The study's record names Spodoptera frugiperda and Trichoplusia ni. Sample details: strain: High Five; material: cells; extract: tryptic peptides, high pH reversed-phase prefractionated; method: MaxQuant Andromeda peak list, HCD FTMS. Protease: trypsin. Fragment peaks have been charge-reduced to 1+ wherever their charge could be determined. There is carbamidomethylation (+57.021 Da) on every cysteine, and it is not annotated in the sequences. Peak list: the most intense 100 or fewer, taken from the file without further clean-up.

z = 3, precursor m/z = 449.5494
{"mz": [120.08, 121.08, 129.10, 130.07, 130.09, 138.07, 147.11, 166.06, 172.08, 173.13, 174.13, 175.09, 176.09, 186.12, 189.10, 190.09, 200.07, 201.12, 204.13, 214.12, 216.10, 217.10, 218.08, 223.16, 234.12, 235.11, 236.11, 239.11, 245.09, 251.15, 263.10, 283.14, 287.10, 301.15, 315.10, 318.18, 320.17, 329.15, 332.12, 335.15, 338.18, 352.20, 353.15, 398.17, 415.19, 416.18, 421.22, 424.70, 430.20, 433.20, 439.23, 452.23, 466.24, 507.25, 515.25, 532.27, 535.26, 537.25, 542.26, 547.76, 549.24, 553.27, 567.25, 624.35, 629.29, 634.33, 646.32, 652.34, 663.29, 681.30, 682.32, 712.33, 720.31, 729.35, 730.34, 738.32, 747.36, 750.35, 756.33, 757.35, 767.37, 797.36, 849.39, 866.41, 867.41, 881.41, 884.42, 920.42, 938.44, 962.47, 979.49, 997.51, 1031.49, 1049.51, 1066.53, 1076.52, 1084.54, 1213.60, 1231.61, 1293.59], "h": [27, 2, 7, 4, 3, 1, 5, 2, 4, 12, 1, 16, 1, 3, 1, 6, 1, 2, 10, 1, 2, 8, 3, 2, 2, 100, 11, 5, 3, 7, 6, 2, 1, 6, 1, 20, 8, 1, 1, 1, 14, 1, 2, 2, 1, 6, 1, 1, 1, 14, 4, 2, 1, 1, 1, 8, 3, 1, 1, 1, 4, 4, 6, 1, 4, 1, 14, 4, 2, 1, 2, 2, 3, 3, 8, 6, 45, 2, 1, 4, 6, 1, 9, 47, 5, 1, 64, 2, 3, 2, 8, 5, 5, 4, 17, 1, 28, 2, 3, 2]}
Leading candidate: DFSLHTNVDNGK
Assignment confidence: near certain
Formula: C57H87N17O21; Calculated mass: 1345.6262 Da; Precursor error: +0.1 ppm; Explained intensity: 80%; Backbone bonds with an ion: 11 of 11; Taxon: Trichoplusia ni; Precursor neutral mass: 1345.626 Da; Residues the ladder does not order: none
Matched peaks:
120.08  imm(F)
121.08  imm(F) iso1
129.10  y1-H2O
130.09  y1-NH3
147.11  y1
173.13  SL-CO internal
174.13  SL-CO internal iso1
186.12  y2-H2O
201.12  SL internal
204.13  y2
214.12  NV internal
216.10  TN internal
223.16  LH-CO internal
235.11  a2
236.11  a2 iso1
239.11  HT internal
245.09  b2-H2O
251.15  LH internal
263.10  b2
287.10  DNG internal
301.15  y3-NH3
318.18  y3
320.17  SLH-H2O internal
329.15  NVD internal
332.12  b3-H2O
338.18  SLH internal
352.20  LHT internal
415.19  y4-H2O
416.18  y4-NH3
430.20  TNVD internal
433.20  y4
439.23  SLHT internal
452.23  HTNV internal
466.24  LHTN internal
515.25  y5-NH3
532.27  y5
629.29  y6-NH3
646.32  y6
729.35  y7-H2O
730.34  y7-NH3
747.36  y7
797.36  b7-H2O
866.41  y8-H2O
867.41  y8-H2O iso1
884.42  y8
979.49  y9-H2O
997.51  y9
1066.53  y10-H2O
1084.54  y10
1213.60  y11-H2O
1231.61  y11